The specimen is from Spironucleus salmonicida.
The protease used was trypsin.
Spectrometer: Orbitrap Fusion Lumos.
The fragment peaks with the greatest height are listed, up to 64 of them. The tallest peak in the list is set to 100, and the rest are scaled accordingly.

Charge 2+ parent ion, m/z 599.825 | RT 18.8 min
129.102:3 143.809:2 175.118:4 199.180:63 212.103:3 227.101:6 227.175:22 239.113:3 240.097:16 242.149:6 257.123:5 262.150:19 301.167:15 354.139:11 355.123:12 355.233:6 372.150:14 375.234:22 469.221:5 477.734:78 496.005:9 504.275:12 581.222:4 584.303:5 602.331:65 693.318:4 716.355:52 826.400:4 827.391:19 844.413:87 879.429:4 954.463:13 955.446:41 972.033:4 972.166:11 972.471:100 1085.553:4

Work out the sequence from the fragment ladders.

The precursor at m/z 599.825, charge 2+, has a neutral mass of 1197.635 Da.

y series from the C-terminal end, starting value H2O + H+ (19.018):
y1 175.118: +156.100 = R
y2 262.150: +87.032 = S
y3 375.234: +113.084 = L/I
y4 504.275: +129.041 = E
y6 716.355: +212.080 = a gap that may be D + P (this step gives no order)
y7 844.413: +128.058 = Q
y8 972.471: +128.058 = Q
y9 1085.553: +113.082 = L/I
Final y -> MH+: 113.09 = L/I

b-ion series, N-terminus onward, starting at 1.007 (a proton):
b2 227.175: +226.168 = perhaps L/I + L/I
b3 355.233: +128.058 = Q

What the steps support is LLQQ(212.080 Da)ELSR; they leave the rest open. Mass does not tell L from I, so L stands for either.

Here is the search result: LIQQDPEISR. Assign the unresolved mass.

212.080 = DP (calculated 212.080)
Peptide mass: 1197.635 Da (calculated).

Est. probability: 0.99
Identified fragments:
m/z 972.47: y8
m/z 844.41: y7
m/z 477.73: y8-H2O(2+)
m/z 199.18: a2
m/z 716.36: y6
m/z 955.45: y8-NH3
m/z 227.18: b2
m/z 375.23: y3
m/z 262.15: y2
m/z 827.39: y7-NH3
m/z 301.17: y5(2+)
m/z 372.15: int. QQD
m/z 954.46: y8-H2O
m/z 504.28: y4
m/z 242.15: int. IQ
m/z 355.23: b3
m/z 227.10: int. PE
m/z 584.30: y5-NH3
m/z 257.12: int. QQ
m/z 826.40: y7-H2O
m/z 1085.55: y9
m/z 175.12: y1